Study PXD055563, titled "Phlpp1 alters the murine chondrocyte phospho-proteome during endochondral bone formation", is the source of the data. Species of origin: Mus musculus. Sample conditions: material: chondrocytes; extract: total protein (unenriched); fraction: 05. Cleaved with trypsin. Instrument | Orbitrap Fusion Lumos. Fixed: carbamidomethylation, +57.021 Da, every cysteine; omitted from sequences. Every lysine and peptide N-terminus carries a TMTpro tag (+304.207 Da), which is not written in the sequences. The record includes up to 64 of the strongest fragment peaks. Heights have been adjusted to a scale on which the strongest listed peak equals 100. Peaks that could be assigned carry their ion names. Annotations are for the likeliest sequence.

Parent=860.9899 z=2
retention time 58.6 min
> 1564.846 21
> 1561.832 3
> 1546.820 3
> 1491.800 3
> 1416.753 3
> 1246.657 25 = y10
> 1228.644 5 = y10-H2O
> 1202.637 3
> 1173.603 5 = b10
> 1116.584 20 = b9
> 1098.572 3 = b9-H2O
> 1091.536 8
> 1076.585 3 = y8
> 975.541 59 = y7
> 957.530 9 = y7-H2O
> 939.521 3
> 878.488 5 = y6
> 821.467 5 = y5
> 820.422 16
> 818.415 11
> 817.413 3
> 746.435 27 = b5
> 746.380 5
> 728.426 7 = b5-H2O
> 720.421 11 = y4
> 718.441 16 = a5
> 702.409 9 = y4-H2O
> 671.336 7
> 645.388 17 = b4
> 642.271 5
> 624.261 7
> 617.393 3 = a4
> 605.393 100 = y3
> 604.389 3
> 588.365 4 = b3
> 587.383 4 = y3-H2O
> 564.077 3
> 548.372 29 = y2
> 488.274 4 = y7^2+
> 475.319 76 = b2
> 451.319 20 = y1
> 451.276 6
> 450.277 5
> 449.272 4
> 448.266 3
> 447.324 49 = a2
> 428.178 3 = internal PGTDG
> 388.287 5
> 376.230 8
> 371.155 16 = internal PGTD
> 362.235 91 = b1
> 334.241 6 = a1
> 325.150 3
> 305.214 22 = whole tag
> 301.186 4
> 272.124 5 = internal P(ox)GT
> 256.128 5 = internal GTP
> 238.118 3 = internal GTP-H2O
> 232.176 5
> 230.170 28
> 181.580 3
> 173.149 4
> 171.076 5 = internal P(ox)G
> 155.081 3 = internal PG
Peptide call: GLP(ox)GTPGTDGPK
How sure: leaning, 75%
Competing matches: none in contention
Measured neutral mass: 1719.965 Da